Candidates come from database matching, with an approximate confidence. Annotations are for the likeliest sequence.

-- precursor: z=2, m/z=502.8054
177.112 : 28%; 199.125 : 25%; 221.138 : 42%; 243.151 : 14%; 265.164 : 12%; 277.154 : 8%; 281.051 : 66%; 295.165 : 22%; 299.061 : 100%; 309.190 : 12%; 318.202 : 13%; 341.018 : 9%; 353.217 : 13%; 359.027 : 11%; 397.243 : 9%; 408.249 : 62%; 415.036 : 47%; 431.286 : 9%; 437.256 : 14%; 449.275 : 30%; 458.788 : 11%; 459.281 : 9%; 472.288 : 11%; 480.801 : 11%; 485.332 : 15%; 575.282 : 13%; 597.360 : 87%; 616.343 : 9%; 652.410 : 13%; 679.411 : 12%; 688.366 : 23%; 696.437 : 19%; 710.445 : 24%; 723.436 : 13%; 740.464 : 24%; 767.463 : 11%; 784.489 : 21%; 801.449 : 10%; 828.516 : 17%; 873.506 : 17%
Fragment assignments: y2 +YL (295.165), y3 +L (408.249), b6 (597.360), b7 +L (710.445), b8 +Y (873.506), y2-H2O (277.154), int. SPIV (397.243)
Matches:
#1 SISPIVLYL (90%)
Mods: none | Molecular formula: C49H81N9O13 | Theoretical neutral mass: 1003.5954 Da | Error: +0.9 ppm | Bond coverage: 3 of 8 | Protein match: ORM1-like protein 2 (ORMDL2, Q53FV1) | Taxon: Homo sapiens | Precursor neutral mass: 1003.596 Da

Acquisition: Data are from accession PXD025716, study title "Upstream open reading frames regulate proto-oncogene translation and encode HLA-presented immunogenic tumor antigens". Organism: Homo sapiens. Recorded for this sample: material: CD34-enriched hematopoietic progenitor cells from mobilized blood; clinical group: benign (no hematological malignancy); extract: HLA class I peptides (W6/32 immunoaffinity); method: nano-LC-MS/MS, Orbitrap Fusion Lumos, CID, positive. The peptides went into the measurement without being digested by a protease. Fragmentation | CID.